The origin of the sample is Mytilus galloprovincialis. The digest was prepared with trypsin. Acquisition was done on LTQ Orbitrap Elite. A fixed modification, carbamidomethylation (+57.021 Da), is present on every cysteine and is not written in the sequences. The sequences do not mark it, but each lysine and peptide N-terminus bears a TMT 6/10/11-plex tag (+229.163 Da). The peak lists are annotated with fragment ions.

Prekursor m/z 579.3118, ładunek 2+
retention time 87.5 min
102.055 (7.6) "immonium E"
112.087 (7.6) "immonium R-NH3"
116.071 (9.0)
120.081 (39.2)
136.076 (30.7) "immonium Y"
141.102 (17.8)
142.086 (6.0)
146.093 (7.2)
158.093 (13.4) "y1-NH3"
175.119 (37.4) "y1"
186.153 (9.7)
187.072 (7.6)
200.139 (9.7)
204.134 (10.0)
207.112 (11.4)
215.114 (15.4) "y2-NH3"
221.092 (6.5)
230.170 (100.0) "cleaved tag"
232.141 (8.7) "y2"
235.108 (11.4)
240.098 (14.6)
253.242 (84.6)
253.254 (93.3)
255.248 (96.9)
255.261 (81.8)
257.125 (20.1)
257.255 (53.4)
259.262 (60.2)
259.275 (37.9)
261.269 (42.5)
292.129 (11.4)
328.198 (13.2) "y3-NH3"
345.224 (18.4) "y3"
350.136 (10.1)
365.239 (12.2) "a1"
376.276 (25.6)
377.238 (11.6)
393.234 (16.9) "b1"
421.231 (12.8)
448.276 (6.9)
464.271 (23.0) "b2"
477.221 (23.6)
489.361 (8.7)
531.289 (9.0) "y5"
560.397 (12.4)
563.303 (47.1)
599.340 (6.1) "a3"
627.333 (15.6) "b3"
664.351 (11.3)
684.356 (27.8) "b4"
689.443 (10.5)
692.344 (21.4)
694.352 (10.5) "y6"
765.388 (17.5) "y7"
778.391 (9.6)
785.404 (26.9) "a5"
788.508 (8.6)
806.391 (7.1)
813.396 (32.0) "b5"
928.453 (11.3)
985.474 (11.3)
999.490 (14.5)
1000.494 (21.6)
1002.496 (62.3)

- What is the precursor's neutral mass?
  1156.609 Da, i.e. (m/z − 1.00728) × 2.

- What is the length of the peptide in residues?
  It contains 8 residues.

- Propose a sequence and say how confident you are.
  YAYGELGR
Chance of being right: 99%
Runners-up: none